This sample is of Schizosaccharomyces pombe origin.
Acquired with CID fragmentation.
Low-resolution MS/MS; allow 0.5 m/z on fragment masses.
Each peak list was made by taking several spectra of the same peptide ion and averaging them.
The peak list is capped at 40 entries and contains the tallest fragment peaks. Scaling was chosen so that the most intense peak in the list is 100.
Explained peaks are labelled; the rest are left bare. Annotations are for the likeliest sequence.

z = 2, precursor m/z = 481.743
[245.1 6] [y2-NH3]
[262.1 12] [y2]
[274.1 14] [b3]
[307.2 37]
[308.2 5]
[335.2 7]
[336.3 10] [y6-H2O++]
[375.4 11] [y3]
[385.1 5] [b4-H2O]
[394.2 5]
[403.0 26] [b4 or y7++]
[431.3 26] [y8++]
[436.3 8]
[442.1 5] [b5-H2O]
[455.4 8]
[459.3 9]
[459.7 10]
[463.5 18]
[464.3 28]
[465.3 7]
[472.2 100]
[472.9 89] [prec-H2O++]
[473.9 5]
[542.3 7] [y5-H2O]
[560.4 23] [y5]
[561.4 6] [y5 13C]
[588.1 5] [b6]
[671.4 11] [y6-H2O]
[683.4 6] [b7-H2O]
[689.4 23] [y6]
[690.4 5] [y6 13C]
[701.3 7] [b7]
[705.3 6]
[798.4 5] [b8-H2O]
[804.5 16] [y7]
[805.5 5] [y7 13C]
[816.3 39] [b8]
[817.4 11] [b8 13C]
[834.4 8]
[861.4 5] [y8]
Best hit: TGDEGKLDK
Confidence: high
Modifications: none
Theoretical neutral mass: 961.4716 Da
Explained intensity: 59%
Source protein: Oxalate--CoA ligase (pcs60, O74976)
Residues: 386-394
Taxon: Schizosaccharomyces pombe